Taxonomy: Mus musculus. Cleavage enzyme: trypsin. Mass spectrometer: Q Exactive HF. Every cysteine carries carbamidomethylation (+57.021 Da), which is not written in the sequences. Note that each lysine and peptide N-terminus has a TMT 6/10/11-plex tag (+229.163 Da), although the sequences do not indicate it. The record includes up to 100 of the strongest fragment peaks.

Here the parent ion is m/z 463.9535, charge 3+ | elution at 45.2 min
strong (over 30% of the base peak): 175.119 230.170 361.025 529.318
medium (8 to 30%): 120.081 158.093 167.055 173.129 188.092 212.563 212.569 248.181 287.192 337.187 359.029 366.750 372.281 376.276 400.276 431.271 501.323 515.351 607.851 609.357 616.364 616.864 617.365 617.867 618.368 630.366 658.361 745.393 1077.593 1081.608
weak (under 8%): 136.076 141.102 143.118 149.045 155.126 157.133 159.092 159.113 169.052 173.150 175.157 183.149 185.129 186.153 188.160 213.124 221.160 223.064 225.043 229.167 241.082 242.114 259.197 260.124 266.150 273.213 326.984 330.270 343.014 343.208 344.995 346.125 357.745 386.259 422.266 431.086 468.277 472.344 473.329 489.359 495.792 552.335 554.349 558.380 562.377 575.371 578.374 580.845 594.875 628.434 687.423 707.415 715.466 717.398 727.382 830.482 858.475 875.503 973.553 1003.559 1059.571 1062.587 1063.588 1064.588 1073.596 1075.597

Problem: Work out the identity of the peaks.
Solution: y1 +R (175.119); y4(2+) +SLK (366.750); y5(2+) +E (431.271); y6(2+) +E (495.792); y7(2+) +I (552.335); b1 +G (287.192); b2 +I (400.276); b3 +E (529.318); b4 +E (658.361); b5 +S (745.393); b6 +L (858.475); y1-NH3 (158.093); y2-NH3 (515.351); y3-NH3 (628.434); y4-NH3 (715.466); y4-H2O(2+) (357.745); y5-H2O(2+) (422.266); y6-NH3 (973.553); b5-H2O (727.382); a1 (259.197); a2 (372.281); a3 (501.323); a4 (630.366); a5 (717.398); a6 (830.482); int EES (346.125); int SLK (558.380); int ESLK (687.423); whole tag (230.170)

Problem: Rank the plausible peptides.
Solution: GIEESLKR
How sure: almost certain, 99%

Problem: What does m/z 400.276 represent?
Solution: The ion at m/z 400.276 is b2, corresponding to the first 2 residues (GI), charge 1+.

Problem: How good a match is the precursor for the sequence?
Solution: theoretical_mz=463.9537; error=-0.5 ppm.

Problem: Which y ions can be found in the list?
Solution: y1, y4, y5, y6 and y7.

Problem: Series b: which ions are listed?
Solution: b1, b2, b3, b4, b5 and b6.